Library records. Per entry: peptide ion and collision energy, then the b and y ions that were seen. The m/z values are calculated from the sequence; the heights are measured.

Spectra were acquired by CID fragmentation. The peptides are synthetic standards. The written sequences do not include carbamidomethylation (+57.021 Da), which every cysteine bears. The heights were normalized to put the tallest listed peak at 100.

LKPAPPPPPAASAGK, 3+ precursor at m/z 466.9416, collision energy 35
242.19 [20] (b2)
254.17 [4] (b5²⁺)
302.69 [71] (b6²⁺)
349.70 [12] (y8²⁺)
351.22 [72] (b7²⁺)
398.22 [14] (y9²⁺)
399.75 [34] (b8²⁺)
410.28 [7] (b4)
433.24 [2] (y5)
446.75 [7] (y10²⁺)
448.27 [4] (b9²⁺)
483.79 [3] (b10²⁺)
495.27 [81] (y11²⁺)
504.28 [2] (y6)
507.33 [9] (b5)
519.31 [2] (b11²⁺)
579.32 [100] (y13²⁺)
601.33 [58] (y7)
604.38 [8] (b6)
643.37 [3] (y14²⁺)
698.38 [66] (y8)
701.43 [5] (b7)
795.44 [26] (y9)
892.49 [2] (y10)

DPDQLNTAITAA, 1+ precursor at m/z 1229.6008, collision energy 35
569.26 [3] (b5)
661.35 [2] (y7)
683.30 [5] (b6)
784.35 [8] (b7)
855.38 [33] (b8)
902.49 [2] (y9)
968.47 [84] (b9)
1069.52 [45] (b10)
1114.57 [3] (y11)
1140.55 [100] (b11)

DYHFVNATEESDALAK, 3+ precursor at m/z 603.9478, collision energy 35
218.15 [12] (y2)
259.15 [3] (y5²⁺)
331.23 [6] (y3)
367.19 [5] (y7²⁺)
402.27 [27] (y4)
416.16 [8] (b3)
424.19 [14] (b7²⁺)
431.71 [12] (y8²⁺)
474.71 [67] (b8²⁺)
482.24 [24] (y9²⁺)
517.30 [29] (y5)
539.24 [58] (b9²⁺)
563.22 [6] (b4)
574.78 [8] (y11²⁺)
604.33 [3] (y6)
647.27 [24] (b11²⁺)
662.29 [12] (b5)
697.84 [2] (y13²⁺)
704.79 [5] (b12²⁺)
733.37 [100] (y7)
740.30 [14] (b13²⁺)
766.37 [3] (y14²⁺)
776.34 [12] (b6)
796.85 [45] (b14²⁺)
832.37 [42] (b15²⁺)
847.37 [30] (b7)
862.42 [68] (y8)
948.42 [21] (b8)
963.46 [12] (y9)
1077.46 [8] (b9)

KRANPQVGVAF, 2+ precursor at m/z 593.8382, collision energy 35
237.12 [12] (y2)
285.20 [2] (b2)
348.20 [3] (b6²⁺)
356.24 [2] (b3)
393.21 [3] (y4)
397.74 [14] (b7²⁺)
426.25 [29] (b8²⁺)
470.28 [21] (b4)
475.78 [100] (b9²⁺)
492.28 [5] (y5)
511.30 [97] (b10²⁺)
567.34 [2] (b5)
695.39 [17] (b6)
717.39 [11] (y7)
794.46 [33] (b7)
851.48 [8] (b8)
950.55 [14] (b9)
1021.59 [2] (b10)
1058.57 [2] (y10)

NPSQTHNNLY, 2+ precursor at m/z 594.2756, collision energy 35
182.08 [2] (y1)
212.10 [1] (b2)
295.17 [3] (y2)
390.18 [8] (b7²⁺)
409.21 [2] (y3)
427.19 [1] (b4)
447.20 [25] (b8²⁺)
488.73 [4] (y8²⁺)
503.74 [100] (b9²⁺)
523.25 [1] (y4)
528.24 [2] (b5)
537.25 [16] (y9²⁺)
660.31 [2] (y5)
665.30 [3] (b6)
761.36 [5] (y6)
779.34 [2] (b7)
889.42 [4] (y7)
893.39 [9] (b8)
976.45 [4] (y8)
1006.47 [7] (b9)

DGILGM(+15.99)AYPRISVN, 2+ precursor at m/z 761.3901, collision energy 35
286.14 [5] (b3)
399.22 [5] (b4)
432.25 [2] (y4)
456.25 [5] (b5)
545.77 [2] (b10²⁺)
562.28 [3] (y10²⁺)
588.35 [12] (y5)
602.31 [11] (b11²⁺)
603.28 [15] (b6)
618.82 [27] (y11²⁺)
645.83 [14] (b12²⁺)
674.32 [14] (b7)
675.37 [9] (y12²⁺)
685.40 [100] (y6)
695.36 [28] (b13²⁺)
703.88 [17] (y13²⁺)
837.38 [61] (b8)
848.46 [24] (y7)
919.50 [17] (y8)
934.43 [8] (b9)
1066.54 [6] (y9)
1090.54 [4] (b10)
1123.56 [27] (y10)
1203.62 [11] (b11)
1236.64 [5] (y11)
1290.65 [5] (b12)
1389.72 [2] (b13)

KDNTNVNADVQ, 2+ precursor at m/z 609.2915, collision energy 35
244.13 [3] (b2)
246.14 [9] (y2)
358.17 [1] (b3)
361.17 [6] (y3)
432.21 [7] (y4)
459.22 [4] (b4)
486.72 [12] (b9²⁺)
536.26 [46] (b10²⁺)
546.25 [36] (y5)
573.26 [16] (b5)
645.32 [9] (y6)
672.33 [35] (b6)
759.36 [4] (y7)
786.37 [12] (b7)
857.41 [17] (b8)
860.41 [4] (y8)
972.44 [23] (b9)
974.45 [4] (y9)
1071.51 [100] (b10)
1089.48 [9] (y10)

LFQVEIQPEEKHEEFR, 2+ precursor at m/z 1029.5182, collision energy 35
322.19 [3] (y2)
389.22 [5] (b3)
451.23 [3] (y3)
488.29 [3] (b4)
580.27 [6] (y4)
600.79 [3] (y9²⁺)
617.33 [8] (b5)
717.33 [16] (y5)
721.36 [1] (y11²⁺)
730.41 [10] (b6)
785.88 [5] (y12²⁺)
835.41 [5] (y13²⁺)
845.43 [13] (y6)
858.47 [7] (b7)
899.44 [4] (y14²⁺)
972.98 [4] (y15²⁺)
974.47 [10] (y7)
1103.51 [2] (y8)
1200.56 [100] (y9)
1213.61 [2] (b10)
1328.62 [28] (y10)
1341.70 [1] (b11)
1441.71 [16] (y11)
1570.75 [11] (y12)
1607.81 [4] (b13)
1669.82 [4] (y13)
1736.85 [6] (b14)
1883.92 [2] (b15)

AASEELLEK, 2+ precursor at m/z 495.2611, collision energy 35
143.08 [5] (b2)
147.11 [2] (y1)
230.11 [4] (b3)
276.16 [11] (y2)
359.16 [3] (b4)
389.24 [9] (y3)
424.22 [45] (y7²⁺)
459.74 [5] (y8²⁺)
488.20 [3] (b5)
502.32 [6] (y4)
601.28 [7] (b6)
631.37 [17] (y5)
714.37 [11] (b7)
760.41 [13] (y6)
843.41 [11] (b8)
847.44 [100] (y7)
918.48 [3] (y8)

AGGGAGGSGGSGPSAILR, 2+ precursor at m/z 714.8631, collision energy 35
243.11 [6] (b4)
288.20 [31] (y2)
314.15 [17] (b5)
371.17 [6] (b6)
401.29 [34] (y3)
428.19 [3] (b7)
472.32 [15] (y4)
501.27 [1] (y11²⁺)
515.22 [9] (b8)
558.29 [7] (y13²⁺)
559.36 [5] (y5)
572.24 [4] (b9)
593.81 [18] (y14²⁺)
622.32 [15] (y15²⁺)
629.26 [5] (b10)
650.83 [31] (y16²⁺)
656.41 [44] (y6)
679.34 [13] (y17²⁺)
773.32 [5] (b12)
800.46 [42] (y8)
857.48 [52] (y9)
914.51 [100] (y10)
957.40 [5] (b14)
1001.54 [51] (y11)
1028.44 [11] (b15)
1058.56 [42] (y12)
1115.58 [78] (y13)
1141.52 [18] (b16)
1186.62 [3] (y14)
1254.61 [23] (b17)

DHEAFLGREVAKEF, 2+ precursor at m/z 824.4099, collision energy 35
253.09 [7] (b2)
382.14 [11] (b3)
423.22 [8] (y3)
453.17 [9] (b4)
494.26 [8] (y4)
528.25 [7] (b9²⁺)
577.78 [9] (b10²⁺)
593.33 [3] (y5)
598.33 [1] (y10²⁺)
600.24 [11] (b5)
613.30 [21] (b11²⁺)
633.85 [1] (y11²⁺)
677.35 [22] (b12²⁺)
698.37 [5] (y12²⁺)
713.33 [15] (b6)
722.37 [2] (y6)
741.87 [76] (b13²⁺)
766.90 [100] (y13²⁺)
770.35 [7] (b7)
878.47 [3] (y7)
926.45 [4] (b8)
935.49 [22] (y8)
1048.58 [14] (y9)
1055.49 [9] (b9)
1154.56 [32] (b10)
1195.65 [12] (y10)
1225.60 [38] (b11)
1266.68 [17] (y11)
1353.69 [5] (b12)
1395.73 [7] (y12)